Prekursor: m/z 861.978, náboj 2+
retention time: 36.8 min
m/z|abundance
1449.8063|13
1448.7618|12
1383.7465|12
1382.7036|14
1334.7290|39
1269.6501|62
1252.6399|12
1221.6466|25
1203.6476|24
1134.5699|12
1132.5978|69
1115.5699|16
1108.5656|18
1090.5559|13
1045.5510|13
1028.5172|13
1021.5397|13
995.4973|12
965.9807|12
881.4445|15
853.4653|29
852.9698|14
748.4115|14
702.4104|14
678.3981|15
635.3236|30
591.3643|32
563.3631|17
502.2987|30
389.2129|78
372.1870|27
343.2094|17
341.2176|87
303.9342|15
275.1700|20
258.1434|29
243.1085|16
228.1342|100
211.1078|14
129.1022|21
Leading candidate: VQLLHSQNTSLINQK
Confidence: very strong
PTMs: none; Chemical formula: C74H127N23O24; Calculated monoisotopic mass: 1721.9424 Da; Intensity explained: 88%; Cleavages seen: 10 of 14; Order taken from the database: V1-Q2, Q7-T9, Q14-K15
Peak labels: y1-H2O (129.10) | b2-NH3 (211.11) | b2 (228.13) | internal QN (243.11) | y2-NH3 (258.14) | y2 (275.17) | b3 (341.22) | y3-NH3 (372.19) | y3 (389.21) | y4 (502.30) | a5 (563.36) | b5 (591.36) | y11(2+) (635.32) | b6 (678.40) | y6 (702.41) | y13(2+) (748.41) | precursor-H2O(2+) (852.97) | precursor-NH3(2+) (853.47) | b9 (1021.54) | y9-NH3 (1028.52) | y9 (1045.55) | b10-H2O (1090.56) | b10 (1108.57) | y10-NH3 (1115.57) | y10 (1132.60) | b11-H2O (1203.65) | b11 (1221.65) | y11-NH3 (1252.64) | y11 (1269.65) | b12 (1334.73) | b13 (1448.76)

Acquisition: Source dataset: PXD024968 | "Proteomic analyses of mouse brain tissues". Species: Mus musculus. Protease used: trypsin. MS/MS on Q Exactive HF, fragmentation by HCD.